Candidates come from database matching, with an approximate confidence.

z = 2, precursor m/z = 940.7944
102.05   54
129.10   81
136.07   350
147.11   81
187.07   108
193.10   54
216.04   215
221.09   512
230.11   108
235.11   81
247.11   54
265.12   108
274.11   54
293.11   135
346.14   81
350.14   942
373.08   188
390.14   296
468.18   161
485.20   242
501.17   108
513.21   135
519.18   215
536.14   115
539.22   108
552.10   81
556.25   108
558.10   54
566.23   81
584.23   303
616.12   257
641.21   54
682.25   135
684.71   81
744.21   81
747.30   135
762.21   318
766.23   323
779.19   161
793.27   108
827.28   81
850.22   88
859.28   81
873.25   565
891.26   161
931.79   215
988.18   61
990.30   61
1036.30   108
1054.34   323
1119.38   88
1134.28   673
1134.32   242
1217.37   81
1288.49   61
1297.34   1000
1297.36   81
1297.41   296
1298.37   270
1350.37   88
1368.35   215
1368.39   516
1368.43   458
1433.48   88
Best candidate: YGEYAYY(+79.97)EY(+79.97)EY(+79.97)K
How sure: 85%
Other candidates: YGEYAY(+79.97)YEY(+79.97)EY(+79.97)K (prob. 10%)
Too few site-determining ions to place the modification firmly.
Error: +1.8 ppm; Precursor neutral mass: 1879.574 Da; Residues whose order the peaks leave open: Y1-G2
Peak identities, taking the likeliest candidate: 147.11 -> y1 | 390.14 -> y2 | 519.18 -> y3 | 762.21 -> y4 | 891.26 -> y5 | 1134.28 -> y6 | 1297.34 -> y7 | 1368.39 -> y8 | 766.23 -> y9(2+) | 221.09 -> b2 | 350.14 -> b3 | 584.23 -> b5 | 747.30 -> b6 | 1119.38 -> b8 | 129.10 -> y1-H2O | 501.17 -> y3-H2O | 744.21 -> y4-H2O | 873.25 -> y5-H2O | 1350.37 -> y8-H2O | 566.23 -> b5-H2O | 193.10 -> a2 | 931.79 -> prec-H2O(2+) | 187.07 -> internal GE | 265.12 -> internal EY-CO | 293.11 -> internal EY | 373.08 -> internal Y(+79.97)E | 536.14 -> internal YY(+79.97)E | 102.05 -> immonium E | 136.07 -> immonium Y

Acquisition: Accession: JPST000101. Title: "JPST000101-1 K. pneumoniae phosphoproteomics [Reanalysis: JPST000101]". The biological source of the sample is Klebsiella pneumoniae. Conditions of this sample: extract: phosphopeptide enrichment. The sample was digested using trypsin. Spectra were acquired on TripleTOF 5600.